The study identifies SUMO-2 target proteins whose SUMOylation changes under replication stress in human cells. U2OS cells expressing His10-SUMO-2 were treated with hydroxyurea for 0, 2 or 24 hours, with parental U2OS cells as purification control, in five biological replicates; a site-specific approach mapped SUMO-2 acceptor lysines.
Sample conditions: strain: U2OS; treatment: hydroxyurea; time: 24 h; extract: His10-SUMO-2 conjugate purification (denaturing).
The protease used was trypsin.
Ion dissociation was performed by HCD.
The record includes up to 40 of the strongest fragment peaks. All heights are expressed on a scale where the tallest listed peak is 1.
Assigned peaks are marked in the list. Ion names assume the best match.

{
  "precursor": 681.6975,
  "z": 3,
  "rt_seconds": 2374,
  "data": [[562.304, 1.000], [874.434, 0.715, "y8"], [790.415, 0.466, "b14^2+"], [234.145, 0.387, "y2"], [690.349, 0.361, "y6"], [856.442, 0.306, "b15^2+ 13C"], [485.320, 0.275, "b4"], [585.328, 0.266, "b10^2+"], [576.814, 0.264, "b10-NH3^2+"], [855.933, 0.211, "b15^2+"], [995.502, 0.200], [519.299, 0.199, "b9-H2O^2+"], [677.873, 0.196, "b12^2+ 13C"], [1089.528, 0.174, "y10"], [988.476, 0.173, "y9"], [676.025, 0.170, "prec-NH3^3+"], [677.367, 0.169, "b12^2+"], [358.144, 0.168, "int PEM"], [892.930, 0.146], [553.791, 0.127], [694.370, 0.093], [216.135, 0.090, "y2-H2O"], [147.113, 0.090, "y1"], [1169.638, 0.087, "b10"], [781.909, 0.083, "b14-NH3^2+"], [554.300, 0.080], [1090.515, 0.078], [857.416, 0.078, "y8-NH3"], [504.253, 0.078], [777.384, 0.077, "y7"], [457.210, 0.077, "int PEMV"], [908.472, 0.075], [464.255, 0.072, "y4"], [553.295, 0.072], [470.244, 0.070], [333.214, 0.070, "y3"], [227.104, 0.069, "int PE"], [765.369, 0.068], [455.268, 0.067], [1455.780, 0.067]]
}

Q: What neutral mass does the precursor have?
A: 2042.071 Da, found by subtracting 1.00728 from the m/z and multiplying the difference by 3.

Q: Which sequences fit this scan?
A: RLSKPPFQTNPSPEMVSK
Confidence: 99%
Other candidates: none

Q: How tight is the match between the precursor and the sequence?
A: The computed m/z is 681.6946; the error is therefore +4.3 ppm.